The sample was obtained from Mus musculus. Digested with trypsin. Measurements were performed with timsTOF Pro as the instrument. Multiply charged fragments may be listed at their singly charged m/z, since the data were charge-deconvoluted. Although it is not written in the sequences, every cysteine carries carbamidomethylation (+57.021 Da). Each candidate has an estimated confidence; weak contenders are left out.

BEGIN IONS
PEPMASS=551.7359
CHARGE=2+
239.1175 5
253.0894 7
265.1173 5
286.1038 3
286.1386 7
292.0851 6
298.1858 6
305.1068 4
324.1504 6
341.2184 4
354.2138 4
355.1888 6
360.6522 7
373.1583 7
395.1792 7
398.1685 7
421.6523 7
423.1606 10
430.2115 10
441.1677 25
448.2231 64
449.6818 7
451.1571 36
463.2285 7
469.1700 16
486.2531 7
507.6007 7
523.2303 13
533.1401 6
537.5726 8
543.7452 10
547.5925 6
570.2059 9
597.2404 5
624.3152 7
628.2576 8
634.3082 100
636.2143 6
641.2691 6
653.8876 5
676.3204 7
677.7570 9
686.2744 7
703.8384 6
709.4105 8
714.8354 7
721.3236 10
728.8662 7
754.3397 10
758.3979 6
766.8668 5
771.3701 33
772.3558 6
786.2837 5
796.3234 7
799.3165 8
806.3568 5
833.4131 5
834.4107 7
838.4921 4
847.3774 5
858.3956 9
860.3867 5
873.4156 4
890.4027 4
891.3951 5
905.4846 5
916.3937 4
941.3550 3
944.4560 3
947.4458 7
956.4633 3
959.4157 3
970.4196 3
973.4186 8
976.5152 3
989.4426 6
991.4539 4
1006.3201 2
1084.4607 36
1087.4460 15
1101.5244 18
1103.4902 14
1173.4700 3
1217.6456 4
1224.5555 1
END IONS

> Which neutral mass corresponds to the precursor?
M = (m/z − 1.00728) × 2 = 1101.457 Da.

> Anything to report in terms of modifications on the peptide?
No modifications to list.

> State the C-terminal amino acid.
Arginine (R)

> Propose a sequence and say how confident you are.
EDSHWWSR
Conf.: secure

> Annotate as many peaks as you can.
634.31 = y4, 448.22 = y3, 451.16 = b4-18, 771.37 = y5, 441.17 = a4, 469.17 = b4, 430.21 = y3-18, 754.34 = y5-17, 858.40 = y6, 973.42 = y7

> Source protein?
Mitochondrial inner membrane m-AAA protease component AFG3L2 (Afg3l2, Q8JZQ2), residues 122 to 129.